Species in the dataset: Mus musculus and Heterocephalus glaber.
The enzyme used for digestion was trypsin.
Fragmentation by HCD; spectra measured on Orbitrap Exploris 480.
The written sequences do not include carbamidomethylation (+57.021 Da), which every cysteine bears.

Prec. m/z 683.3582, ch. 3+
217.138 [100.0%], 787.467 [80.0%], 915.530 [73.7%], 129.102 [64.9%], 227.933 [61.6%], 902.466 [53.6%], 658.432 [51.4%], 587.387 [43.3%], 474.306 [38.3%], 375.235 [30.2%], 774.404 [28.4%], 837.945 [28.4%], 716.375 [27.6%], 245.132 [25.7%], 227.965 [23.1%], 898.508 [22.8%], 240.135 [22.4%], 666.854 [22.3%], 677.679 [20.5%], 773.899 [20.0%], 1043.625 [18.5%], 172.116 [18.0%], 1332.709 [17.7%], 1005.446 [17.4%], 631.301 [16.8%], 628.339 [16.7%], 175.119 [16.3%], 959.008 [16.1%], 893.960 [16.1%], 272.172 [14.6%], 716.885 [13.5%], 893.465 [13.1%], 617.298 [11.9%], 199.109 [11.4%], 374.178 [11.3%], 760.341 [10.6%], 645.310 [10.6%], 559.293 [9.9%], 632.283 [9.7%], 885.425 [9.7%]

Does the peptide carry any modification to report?
None to report.

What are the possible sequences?
1) MLEKDVCEKQEALVSLR - secure, 99%

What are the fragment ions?
- a_2, 217.138
- y_7, 787.467
- y_8, 915.530
- y_15++, 902.466
- y_6, 658.432
- y_5, 587.387
- y_4, 474.306
- y_3, 375.235
- y_13++ isotope, 774.404
- y_14++, 837.945
- b_6, 716.375
- b_2, 245.132
- y_8-NH3, 898.508
- y_11++, 666.854
- prec-NH3+++, 677.679
- y_13++, 773.899
- y_9, 1043.625
- y_11, 1332.709
- b_8, 1005.446
- b_10++, 631.301
- y_1, 175.119
- y_16++, 959.008
- y_15-NH3++, 893.960
- y_15-H2O++, 893.465
- b_5, 617.298
- b_3, 374.178